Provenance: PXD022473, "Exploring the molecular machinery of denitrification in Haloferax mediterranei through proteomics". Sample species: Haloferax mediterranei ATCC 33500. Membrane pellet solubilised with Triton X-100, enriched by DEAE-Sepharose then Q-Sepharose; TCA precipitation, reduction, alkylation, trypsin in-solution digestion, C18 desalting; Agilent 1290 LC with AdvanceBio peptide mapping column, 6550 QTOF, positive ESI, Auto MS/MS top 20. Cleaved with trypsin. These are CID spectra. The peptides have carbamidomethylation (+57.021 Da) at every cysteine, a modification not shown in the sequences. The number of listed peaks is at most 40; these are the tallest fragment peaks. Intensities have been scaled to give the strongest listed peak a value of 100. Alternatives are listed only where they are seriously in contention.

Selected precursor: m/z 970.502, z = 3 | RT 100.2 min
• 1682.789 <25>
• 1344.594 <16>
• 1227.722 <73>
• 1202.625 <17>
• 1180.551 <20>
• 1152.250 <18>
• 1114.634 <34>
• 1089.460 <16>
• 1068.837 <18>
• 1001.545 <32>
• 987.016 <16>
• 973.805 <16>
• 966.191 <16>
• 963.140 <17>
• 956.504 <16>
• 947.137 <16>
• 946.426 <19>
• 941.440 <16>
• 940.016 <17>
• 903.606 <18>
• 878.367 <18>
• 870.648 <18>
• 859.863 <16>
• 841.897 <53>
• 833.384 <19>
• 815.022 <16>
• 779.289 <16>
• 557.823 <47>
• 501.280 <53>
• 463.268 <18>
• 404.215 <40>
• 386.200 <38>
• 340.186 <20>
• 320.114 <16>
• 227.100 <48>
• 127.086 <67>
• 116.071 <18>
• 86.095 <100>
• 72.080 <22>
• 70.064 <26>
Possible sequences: {"RVNALEFK[Carbamyl]LLPELYENQEYIEQK": "very low, 30%"}
Observed mass: 2908.484 Da
Marked peaks: 86.10 is Imm-L/I | 1227.72 is b10 | 841.90 is y13^2 | 501.28 is b8^2 | 227.10 is internal PE | 557.82 is b9^2 | 404.22 is y3 | 386.20 is y3-18 | 1114.63 is b9 | 1001.55 is b8 | 70.06 is Imm-P | 1682.79 is y13 | 72.08 is Imm-V | 1180.55 is y9 | 340.19 is internal LPE | 833.38 is y13-17^2 | 987.02 is b16^2